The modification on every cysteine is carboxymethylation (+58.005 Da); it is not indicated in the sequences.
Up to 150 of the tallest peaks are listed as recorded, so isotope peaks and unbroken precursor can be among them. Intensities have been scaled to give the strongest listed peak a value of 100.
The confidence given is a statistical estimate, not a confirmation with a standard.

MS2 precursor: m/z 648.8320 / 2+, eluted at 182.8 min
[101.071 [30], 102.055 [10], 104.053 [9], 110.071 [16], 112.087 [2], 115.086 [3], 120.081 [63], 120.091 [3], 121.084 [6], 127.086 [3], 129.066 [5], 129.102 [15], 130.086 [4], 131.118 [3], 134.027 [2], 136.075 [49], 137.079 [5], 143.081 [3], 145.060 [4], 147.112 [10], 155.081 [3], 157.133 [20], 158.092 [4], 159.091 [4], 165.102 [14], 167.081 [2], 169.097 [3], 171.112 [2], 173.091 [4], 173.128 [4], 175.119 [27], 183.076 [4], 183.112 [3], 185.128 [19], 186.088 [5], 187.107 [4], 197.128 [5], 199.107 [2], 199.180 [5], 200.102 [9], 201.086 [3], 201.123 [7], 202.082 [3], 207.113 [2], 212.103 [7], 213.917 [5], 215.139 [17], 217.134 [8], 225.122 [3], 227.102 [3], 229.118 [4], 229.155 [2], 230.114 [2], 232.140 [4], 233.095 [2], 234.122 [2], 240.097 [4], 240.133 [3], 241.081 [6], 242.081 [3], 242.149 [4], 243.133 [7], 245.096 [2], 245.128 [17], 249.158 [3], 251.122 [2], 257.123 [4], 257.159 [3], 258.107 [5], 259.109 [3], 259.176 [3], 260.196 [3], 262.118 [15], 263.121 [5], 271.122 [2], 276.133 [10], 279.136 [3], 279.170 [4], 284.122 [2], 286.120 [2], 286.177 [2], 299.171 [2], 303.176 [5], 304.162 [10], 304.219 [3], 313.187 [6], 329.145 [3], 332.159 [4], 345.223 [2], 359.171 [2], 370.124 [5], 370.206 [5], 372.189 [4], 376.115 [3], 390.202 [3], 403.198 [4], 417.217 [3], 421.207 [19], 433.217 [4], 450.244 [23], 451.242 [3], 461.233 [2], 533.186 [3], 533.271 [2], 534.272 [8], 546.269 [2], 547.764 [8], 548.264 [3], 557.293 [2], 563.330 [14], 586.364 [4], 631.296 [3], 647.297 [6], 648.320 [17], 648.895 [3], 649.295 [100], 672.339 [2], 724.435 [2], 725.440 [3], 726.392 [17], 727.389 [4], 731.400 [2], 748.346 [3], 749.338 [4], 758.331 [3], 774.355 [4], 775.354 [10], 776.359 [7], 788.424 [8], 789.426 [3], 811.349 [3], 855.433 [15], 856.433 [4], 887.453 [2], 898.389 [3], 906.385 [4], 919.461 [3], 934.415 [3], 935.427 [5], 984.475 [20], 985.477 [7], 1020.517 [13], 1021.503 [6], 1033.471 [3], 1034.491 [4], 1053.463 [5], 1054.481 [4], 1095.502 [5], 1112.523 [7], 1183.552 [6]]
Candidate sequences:
* IAQEEYIFQR (99%)
Mods: none | Calculated mass: 1295.6510 Da | Precursor mass error: -1.2 ppm | Backbone bonds with an ion: 8 of 9 | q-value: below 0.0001 | Neutral mass: 1295.649 Da
Explained peaks: imm(Q) (101.071), imm(E) (102.055), imm(R-NH3) (112.087), imm(F) (120.081), imm(F) isotope (121.084), imm(Y) (136.075), imm(Y) isotope (137.079), a_2 (157.133), y_1-NH3 (158.092), y_1 (175.119), b_2 (185.128), y_2 (303.176), b_3 (313.187), AQE internal (329.145), y_3-NH3 (433.217), y_3 (450.244), y_8-H2O++ (547.764), y_8-H2O++ isotope (548.264), y_4 (563.330), y_5 (726.392), y_5 isotope (727.389), y_6 (855.433), y_6 isotope (856.433), y_7 (984.475), y_7 isotope (985.477), y_8-NH3 (1095.502), y_8 (1112.523)

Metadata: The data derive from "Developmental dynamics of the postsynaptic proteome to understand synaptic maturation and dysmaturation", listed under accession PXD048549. Species listed for the study: Callithrix jacchus and Mus musculus. Sample details: health: normal; time: adult; extract: postsynaptic density fraction. Proteins were proteolysed with trypsin. Spectra were acquired by HCD fragmentation; the instrument was Q Exactive HF-X.